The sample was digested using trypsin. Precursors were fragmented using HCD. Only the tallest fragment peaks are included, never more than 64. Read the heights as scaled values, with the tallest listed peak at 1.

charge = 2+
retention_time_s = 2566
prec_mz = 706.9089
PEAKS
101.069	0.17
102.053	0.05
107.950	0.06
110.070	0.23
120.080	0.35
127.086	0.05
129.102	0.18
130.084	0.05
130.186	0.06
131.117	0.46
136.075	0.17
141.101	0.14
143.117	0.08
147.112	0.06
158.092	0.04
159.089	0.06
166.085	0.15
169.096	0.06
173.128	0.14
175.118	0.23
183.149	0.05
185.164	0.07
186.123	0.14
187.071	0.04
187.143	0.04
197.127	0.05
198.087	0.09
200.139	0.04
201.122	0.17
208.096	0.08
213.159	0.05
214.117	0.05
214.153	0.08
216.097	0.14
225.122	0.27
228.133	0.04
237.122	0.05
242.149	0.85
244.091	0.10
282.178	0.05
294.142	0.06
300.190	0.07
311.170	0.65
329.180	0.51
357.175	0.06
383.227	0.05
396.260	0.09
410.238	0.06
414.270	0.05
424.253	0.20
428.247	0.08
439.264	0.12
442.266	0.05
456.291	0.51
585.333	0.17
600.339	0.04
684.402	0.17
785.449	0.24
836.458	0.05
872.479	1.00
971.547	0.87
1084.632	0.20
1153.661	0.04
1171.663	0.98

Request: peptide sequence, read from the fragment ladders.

The precursor at m/z 706.9089, charge 2+, has a neutral mass of 1411.803 Da.

Series: y; read from: C-terminus; start: water plus a proton (19.018):
y1 175.118: +156.100 = R
y? 456.291: +281.173 = a gap of unknown composition
y? 585.333: +129.042 = E
y? 684.402: +99.069 = V
y? 785.449: +101.047 = T
y? 872.479: +87.030 = S
y? 971.547: +99.068 = V
y? 1084.632: +113.085 = L/I
y? 1171.663: +87.031 = S
Going from the last y ion to the whole peptide (MH+): 241.15 = a gap (could be L/I + Q, in either order)

The b ions, taken from the N-terminus, build up from a proton (1.007):
b2 242.149: +241.142 = a gap (could be L/I + Q, in either order)
b3 329.180: +87.031 = S
b4 442.266: +113.086 = L/I

Combined: {241.142}SLVSTVE{281.173}R. These steps give only the mass of each gap. L stands for leucine or isoleucine, which have the same mass.

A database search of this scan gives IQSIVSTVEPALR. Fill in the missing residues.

241.142 = IQ (calculated 241.143)
281.173 = PAL (calculated 281.174)
The peptide's calculated mass is 1411.803 Da.

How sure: high, 99%
Ion assignments:
Q immonium 101.069
E immonium 102.053
PA-CO internal 141.101
y1-NH3 158.092
PA internal 169.096
SI-CO internal 173.128
y1 175.118
IV-CO internal 185.164
QS-H2O internal 198.087
SI internal 201.122
IV internal 213.159
a2 214.153
QS internal 216.097
b2-NH3 225.122
b2 242.149
PAL internal 282.178
SIV internal 300.190
b3-H2O 311.170
b3 329.180
a4 414.270
b4-H2O 424.253
QSIV internal 428.247
y4-NH3 439.264
b4 442.266
y4 456.291
y5 585.333
y6 684.402
y7 785.449
y8 872.479
y9 971.547
y10 1084.632
y11-H2O 1153.661
y11 1171.663